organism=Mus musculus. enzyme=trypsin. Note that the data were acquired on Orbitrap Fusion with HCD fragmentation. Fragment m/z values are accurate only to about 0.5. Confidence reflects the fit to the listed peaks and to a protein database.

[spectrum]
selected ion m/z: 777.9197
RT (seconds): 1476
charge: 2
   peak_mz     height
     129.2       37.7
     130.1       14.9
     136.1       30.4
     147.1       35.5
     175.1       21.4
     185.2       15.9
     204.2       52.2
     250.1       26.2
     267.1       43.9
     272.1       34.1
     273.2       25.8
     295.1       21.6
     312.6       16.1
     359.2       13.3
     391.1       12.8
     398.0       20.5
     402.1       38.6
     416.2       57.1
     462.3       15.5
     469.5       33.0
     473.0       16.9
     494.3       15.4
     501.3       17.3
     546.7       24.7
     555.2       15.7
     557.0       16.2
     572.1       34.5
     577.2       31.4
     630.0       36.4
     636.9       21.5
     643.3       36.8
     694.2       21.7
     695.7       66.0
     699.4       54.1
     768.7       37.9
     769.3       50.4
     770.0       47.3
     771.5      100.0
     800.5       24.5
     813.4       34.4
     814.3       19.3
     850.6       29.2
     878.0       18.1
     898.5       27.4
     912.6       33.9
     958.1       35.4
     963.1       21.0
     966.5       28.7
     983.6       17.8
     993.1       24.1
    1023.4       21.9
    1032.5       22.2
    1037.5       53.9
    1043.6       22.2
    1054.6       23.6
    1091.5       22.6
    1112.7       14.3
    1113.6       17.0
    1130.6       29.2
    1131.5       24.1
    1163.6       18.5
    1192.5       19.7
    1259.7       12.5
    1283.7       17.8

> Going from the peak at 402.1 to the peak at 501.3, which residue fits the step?
Observed difference: 99.2. Matching residue: valine (V). Residue mass: 99.1.

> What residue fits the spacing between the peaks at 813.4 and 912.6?
For a gap of 99.2, the match is valine (V), with residue mass 99.1.

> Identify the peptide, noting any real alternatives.
SGQEVAAVIQSGRPR 0.99

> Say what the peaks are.
175.1 is y1, 272.1 is y2, 402.1 is b4, 501.3 is b5, 555.2 is b6-NH3, 572.1 is b6 or y5, 577.2 is y11^2, 643.3 is b7, 769.3 is precursor-H2O^2, 813.4 is y7, 814.3 is y7 M+1, 912.6 is y8, 966.5 is y9-NH3 or b10-NH3, 983.6 is y9, 1054.6 is y10, 1283.7 is b13